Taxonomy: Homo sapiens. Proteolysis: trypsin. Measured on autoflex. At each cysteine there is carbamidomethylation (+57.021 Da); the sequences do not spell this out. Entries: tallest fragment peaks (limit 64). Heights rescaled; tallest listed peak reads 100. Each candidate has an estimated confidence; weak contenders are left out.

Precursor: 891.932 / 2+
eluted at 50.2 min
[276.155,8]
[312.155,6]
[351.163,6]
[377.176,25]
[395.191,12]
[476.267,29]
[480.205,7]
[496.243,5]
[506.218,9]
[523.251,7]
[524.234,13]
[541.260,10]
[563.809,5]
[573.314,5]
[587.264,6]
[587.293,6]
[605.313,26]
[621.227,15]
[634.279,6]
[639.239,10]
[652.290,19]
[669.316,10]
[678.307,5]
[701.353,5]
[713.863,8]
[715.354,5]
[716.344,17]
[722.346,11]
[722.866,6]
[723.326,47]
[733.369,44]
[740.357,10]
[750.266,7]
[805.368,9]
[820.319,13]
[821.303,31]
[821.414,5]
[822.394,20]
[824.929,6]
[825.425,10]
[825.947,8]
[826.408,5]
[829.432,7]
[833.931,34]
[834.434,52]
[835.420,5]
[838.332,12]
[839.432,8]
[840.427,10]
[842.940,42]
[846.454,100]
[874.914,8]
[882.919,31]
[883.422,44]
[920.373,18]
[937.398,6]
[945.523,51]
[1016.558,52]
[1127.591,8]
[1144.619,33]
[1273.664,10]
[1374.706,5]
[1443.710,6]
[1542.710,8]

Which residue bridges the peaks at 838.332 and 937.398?
Peak-to-peak difference 99.066; matches valine (V), residue mass 99.068.

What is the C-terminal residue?
Lysine (K)

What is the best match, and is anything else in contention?
QLS[Phospho]TEQAVLQESLEK - 90% / QLST[Phospho]EQAVLQESLEK - 5%
Same sequence; the site is what is uncertain.

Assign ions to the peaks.
ion	m/z
y2	276.155
y4	476.267
b5-H3PO4	541.260
y10-H2O^2+	563.809
y5	605.313
b5-H2O	621.227
b5	639.239
b6-H3PO4	669.316
y6-H2O	715.354
y6-NH3	716.344
y6	733.369
b7-H3PO4	740.357
b6-NH3	750.266
b7-H2O	820.319
b7-NH3	821.303
y7-NH3	829.432
b7	838.332
b8-H3PO4	839.432
p-H3PO4^2+	842.940
y7	846.454
p-H2O^2+	882.919
p-NH3^2+	883.422
b8-NH3	920.373
b8	937.398
y8	945.523
y9	1016.558
y10-NH3	1127.591
y10	1144.619
y11	1273.664
y12	1374.706

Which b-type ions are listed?
b5, b7 and b8.

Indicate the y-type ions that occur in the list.
y2, y4, y5, y6, y7, y8, y9, y10, y11 and y12.

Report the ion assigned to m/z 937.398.
You are looking at b8 at m/z 937.398, which corresponds to the first 8 residues (QLSTEQAV), charge 1+.

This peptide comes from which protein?
Microtubule-associated tumor suppressor 1 (MTUS1, Q9ULD2), residues 1201 to 1215.